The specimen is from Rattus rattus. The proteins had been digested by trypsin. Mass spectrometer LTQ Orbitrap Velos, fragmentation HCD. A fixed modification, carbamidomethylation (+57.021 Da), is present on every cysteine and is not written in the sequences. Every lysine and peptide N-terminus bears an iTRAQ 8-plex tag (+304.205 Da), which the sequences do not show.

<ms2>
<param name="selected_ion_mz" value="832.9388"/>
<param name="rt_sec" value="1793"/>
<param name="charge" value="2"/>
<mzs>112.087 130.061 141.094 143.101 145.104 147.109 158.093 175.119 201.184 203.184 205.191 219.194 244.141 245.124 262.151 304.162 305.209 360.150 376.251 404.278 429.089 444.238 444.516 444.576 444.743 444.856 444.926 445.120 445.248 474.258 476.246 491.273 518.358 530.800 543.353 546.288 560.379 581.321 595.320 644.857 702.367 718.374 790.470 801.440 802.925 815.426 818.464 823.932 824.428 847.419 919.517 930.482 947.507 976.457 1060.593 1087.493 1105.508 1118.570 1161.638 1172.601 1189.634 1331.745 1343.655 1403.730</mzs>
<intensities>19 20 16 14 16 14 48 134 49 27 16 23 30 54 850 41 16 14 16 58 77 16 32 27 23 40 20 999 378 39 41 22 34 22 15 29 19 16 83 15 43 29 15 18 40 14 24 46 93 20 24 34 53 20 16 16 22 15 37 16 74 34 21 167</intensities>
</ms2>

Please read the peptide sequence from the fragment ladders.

From precursor m/z 832.9388 and charge 2+, the neutral mass comes to 1663.863 Da.

The y series goes from the C-terminus, and its starting value is water plus a proton (19.018):
y1 175.119: +156.101 = R
y2 262.151: +87.032 = S
y4 476.246: +214.095 = possibly D + V (order not shown)
y6 718.374: +242.128 = possibly E + L/I (order not shown)
y7 847.419: +129.045 = E
y8 976.457: +129.038 = E
y9 1105.508: +129.051 = E
What remains between the final y ion and the whole peptide (MH+)? 559.36 = possibly R + V, after taking off the terminal +304.21 (order not shown)

b ladder (N-terminus first), start = proton (1.007):
b1 404.278: +403.271 = V with the terminal +304.21
b2 560.379: +156.101 = R
b4 818.464: +258.085 = perhaps E + E
b5 947.507: +129.043 = E
b6 1060.593: +113.086 = L/I
b7 1189.634: +129.041 = E
b9 1403.730: +214.096 = possibly D + V (order not shown)
From the last b ion up to MH+ less water: 243.13 = possibly R + S (order not shown)

The steps fix VREEELE{214.096}SR, where a mass stands for residues that they leave open. Mass does not tell L from I, so L stands for either.

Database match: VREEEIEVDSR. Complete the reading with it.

- VD: calculated 214.095, observed 214.096
The peptide's calculated mass is 1663.868 Da.

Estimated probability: 99%
Annotated peaks: 175.119 is y1 +R, 262.151 is y2 +S, 476.246 is y4 +VD, 718.374 is y6 +IE, 847.419 is y7 +E, 976.457 is y8 +E, 1105.508 is y9 +E, 404.278 is b1 +V, 560.379 is b2 +R, 818.464 is b4 +EE, 947.507 is b5 +E, 474.258 is b5(2+), 1060.593 is b6 +I, 530.800 is b6(2+), 1189.634 is b7 +E, 595.320 is b7(2+), 644.857 is b8(2+) +V, 1403.730 is b9 +D, 702.367 is b9(2+), 158.093 is y1-17, 244.141 is y2-18, 245.124 is y2-17, 360.150 is y3-17, 1087.493 is y9-18, 543.353 is b2-17, 801.440 is b4-17, 930.482 is b5-17, 1172.601 is b7-17, 790.470 is a4, 919.517 is a5, 1161.638 is a7, 823.932 is parent-18(2+), 824.428 is parent-17(2+), 112.087 is imm R-17, 305.209 is tag ion